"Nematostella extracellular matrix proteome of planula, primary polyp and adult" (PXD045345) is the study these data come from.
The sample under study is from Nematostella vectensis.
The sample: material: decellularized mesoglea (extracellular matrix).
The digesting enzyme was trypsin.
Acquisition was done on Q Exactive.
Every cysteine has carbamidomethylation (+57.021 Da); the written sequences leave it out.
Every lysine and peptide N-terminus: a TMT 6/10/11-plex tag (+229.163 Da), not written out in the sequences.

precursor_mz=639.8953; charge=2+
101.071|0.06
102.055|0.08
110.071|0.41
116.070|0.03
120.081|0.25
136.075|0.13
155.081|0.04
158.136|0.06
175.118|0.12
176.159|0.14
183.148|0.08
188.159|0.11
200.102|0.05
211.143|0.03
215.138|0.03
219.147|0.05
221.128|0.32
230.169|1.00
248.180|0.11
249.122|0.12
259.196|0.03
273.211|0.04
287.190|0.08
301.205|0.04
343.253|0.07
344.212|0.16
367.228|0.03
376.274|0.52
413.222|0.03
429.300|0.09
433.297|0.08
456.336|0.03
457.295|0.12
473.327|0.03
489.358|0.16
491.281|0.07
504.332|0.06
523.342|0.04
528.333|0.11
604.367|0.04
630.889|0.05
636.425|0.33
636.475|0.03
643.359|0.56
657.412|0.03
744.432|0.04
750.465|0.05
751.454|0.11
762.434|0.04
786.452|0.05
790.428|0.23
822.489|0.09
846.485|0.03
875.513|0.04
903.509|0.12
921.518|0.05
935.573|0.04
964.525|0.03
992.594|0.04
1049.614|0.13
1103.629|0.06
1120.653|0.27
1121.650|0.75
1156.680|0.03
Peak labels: {"376.274": "y1+", "489.358": "y2+", "636.425": "y3+", "751.454": "y4+", "822.489": "y5+", "935.573": "y6+", "992.594": "y7+", "287.190": "b1+", "344.212": "b2+", "457.295": "b3+", "528.333": "b4+", "643.359": "b5+", "790.428": "b6+", "903.509": "b7+", "367.228": "y4-H2O++", "259.196": "a1+", "429.300": "a3+", "762.434": "a6+", "875.513": "a7+", "630.889": "precursor-H2O++", "120.081": "immonium F", "230.169": "whole tag"}
Sequence: GGLADFIK
Est. probability: 0.99
PTMs: only the fixed ones | Chemical formula: C54[13C]8H101N11[15N]2O15 | Calculated mass: 1277.7749 Da | Precursor error: +0.9 ppm | Share of listed intensity explained: 51% | Bonds covered: 7 of 7 | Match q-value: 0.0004 | Precursor neutral mass: 1277.776 Da | Order taken from the database: none